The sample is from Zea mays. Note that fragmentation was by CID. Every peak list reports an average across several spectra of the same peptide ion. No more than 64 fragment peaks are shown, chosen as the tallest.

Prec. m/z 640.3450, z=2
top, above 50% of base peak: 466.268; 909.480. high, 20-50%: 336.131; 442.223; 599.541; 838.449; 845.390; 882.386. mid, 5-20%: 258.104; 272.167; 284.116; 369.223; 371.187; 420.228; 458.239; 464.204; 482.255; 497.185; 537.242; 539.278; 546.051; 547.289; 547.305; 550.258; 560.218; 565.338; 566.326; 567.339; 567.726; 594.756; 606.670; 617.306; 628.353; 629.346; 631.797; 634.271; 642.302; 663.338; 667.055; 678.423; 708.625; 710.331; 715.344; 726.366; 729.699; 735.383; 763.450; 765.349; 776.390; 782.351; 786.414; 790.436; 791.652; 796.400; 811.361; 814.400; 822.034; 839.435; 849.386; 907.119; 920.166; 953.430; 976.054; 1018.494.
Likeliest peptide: GEALAC[+57.0215]LVPPPR (firm, 99%)
Formula: C56H94N16O16S
Theoretical neutral mass: 1278.6754 Da
Intensity explained: 37%
Order taken from the database: G1-E2, P11-R12
Interpreted peaks: y2 272.167 | y3 369.223 | y4 466.268 | y5 565.338 | y6 678.423 | y7 838.449 | y8 909.480 | y10(2+) 547.305 | b3 258.104 | b4 371.187 | b5 442.223 | b8 814.400 | b8-H2O 796.400 | a8 786.414 | int LAC[+57.0215]L 458.239